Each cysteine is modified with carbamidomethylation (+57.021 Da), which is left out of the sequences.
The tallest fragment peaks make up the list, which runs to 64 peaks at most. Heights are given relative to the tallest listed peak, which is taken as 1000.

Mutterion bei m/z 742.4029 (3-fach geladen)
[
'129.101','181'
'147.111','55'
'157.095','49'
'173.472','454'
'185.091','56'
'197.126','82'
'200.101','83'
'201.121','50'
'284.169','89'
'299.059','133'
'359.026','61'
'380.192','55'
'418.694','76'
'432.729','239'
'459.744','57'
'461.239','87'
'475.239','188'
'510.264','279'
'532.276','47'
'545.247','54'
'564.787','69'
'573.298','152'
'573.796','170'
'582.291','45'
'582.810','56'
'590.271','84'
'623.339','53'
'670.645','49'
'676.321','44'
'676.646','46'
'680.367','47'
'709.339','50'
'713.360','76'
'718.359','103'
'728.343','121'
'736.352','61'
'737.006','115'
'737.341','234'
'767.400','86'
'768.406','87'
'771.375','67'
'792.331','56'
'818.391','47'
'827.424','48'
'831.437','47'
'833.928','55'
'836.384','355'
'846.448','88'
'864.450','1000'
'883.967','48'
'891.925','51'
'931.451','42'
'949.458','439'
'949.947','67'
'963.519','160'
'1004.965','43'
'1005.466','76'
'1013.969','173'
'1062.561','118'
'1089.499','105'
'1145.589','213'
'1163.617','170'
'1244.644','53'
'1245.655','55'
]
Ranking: {"ELHLDNNILTVVPSGLPEHK": "very high"}
Modified residues: none
Theoretical neutral mass: 2224.1852 Da
Mass error: +0.8 ppm
Intensity explained: 58%
Backbone bonds with an ion: 12 of 19
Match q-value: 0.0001
Neutral mass: 2224.187 Da
Order taken from the database: E1-H3, L4-N7, T10-V11, P17-E18
Peaks accounted for: 129.10 = y1-H2O; 147.11 = y1; 157.10 = internal PS-CO; 185.09 = internal PS; 197.13 = internal VP; 201.12 = internal TV; 284.17 = y2; 380.19 = b3; 418.69 = b7^2; 432.73 = y8^2; 475.24 = b8^2; 510.26 = y4; 573.30 = b10-H2O^2; 573.80 = b10-NH3^2; 623.34 = y5; 680.37 = y6; 767.40 = y7; 836.38 = b7; 846.45 = y8-H2O; 864.45 = y8; 931.45 = b8-H2O; 949.46 = b8; 963.52 = y9; 1062.56 = b9; 1145.59 = b10-H2O; 1244.64 = b11-H2O; 1245.66 = b11-NH3

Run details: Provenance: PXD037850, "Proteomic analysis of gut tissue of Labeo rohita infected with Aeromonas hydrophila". The sample was obtained from Labeo rohita. Experimental condition: material: intestine tissue; treatment: vehicle (PBS injection); time: 48 hours post infection. Protein digestion was performed with trypsin. How were the spectra acquired? On Orbitrap Fusion, using HCD.